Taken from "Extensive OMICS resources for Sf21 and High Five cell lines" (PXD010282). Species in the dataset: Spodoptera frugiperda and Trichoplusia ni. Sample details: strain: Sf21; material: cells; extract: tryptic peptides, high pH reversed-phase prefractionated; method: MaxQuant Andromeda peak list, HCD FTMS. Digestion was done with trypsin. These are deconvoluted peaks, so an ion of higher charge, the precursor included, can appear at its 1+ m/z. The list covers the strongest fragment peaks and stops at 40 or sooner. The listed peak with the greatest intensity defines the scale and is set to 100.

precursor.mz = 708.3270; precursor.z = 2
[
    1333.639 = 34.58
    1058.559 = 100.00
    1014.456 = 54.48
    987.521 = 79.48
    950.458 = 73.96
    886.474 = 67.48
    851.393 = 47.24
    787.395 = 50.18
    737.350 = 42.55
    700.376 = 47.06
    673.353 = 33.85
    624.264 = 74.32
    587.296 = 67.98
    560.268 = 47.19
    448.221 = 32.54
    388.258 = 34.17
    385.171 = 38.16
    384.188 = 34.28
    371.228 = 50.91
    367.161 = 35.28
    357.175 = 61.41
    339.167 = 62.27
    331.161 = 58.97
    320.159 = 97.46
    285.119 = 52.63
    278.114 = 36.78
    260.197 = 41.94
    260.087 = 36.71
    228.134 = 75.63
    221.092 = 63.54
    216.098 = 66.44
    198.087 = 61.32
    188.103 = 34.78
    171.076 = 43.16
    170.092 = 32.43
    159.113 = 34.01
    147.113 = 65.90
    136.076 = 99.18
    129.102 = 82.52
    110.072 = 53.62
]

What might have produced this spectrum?
  QSSVYNLSNM[+15.9949]EK, 0.99

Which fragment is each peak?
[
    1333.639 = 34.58 ?
    1058.559 = 100.00 ?
    1014.456 = 54.48 y(8)
    987.521 = 79.48 ?
    950.458 = 73.96 y(8)-CH4SO
    886.474 = 67.48 ?
    851.393 = 47.24 y(7)
    787.395 = 50.18 y(7)-CH4SO
    737.350 = 42.55 y(6)
    700.376 = 47.06 ?
    673.353 = 33.85 y(6)-CH4SO
    624.264 = 74.32 y(5)
    587.296 = 67.98 ?
    560.268 = 47.19 y(5)-CH4SO
    448.221 = 32.54 ?
    388.258 = 34.17 ?
    385.171 = 38.16 b(4)-NH3
    384.188 = 34.28 b(4)-H2O
    371.228 = 50.91 ?
    367.161 = 35.28 ?
    357.175 = 61.41 ?
    339.167 = 62.27 ?
    331.161 = 58.97 ?
    320.159 = 97.46 ?
    285.119 = 52.63 b(3)-H2O
    278.114 = 36.78 ?
    260.197 = 41.94 ?
    260.087 = 36.71 ?
    228.134 = 75.63 ?
    221.092 = 63.54 ?
    216.098 = 66.44 b(2)
    198.087 = 61.32 b(2)-H2O
    188.103 = 34.78 a(2)
    171.076 = 43.16 ?
    170.092 = 32.43 ?
    159.113 = 34.01 ?
    147.113 = 65.90 y(1)
    136.076 = 99.18 imm(Y)
    129.102 = 82.52 y(1)-H2O
    110.072 = 53.62 ?
]

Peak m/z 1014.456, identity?
m/z: 1014.456 | Ion: y(8) | Description: the last 8 residues (YNLSNMEK), charge 1+

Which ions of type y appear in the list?
y1, y5, y6, y7 and y8.

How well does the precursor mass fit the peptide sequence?
The mass error is -0.3 ppm, as the calculated m/z is 708.3272.

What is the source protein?
SFRICE_024302 (SFRICE_024302, A0A2H1WP45, Spodoptera frugiperda), residues 1677 to 1688 (shared; other genes: 2).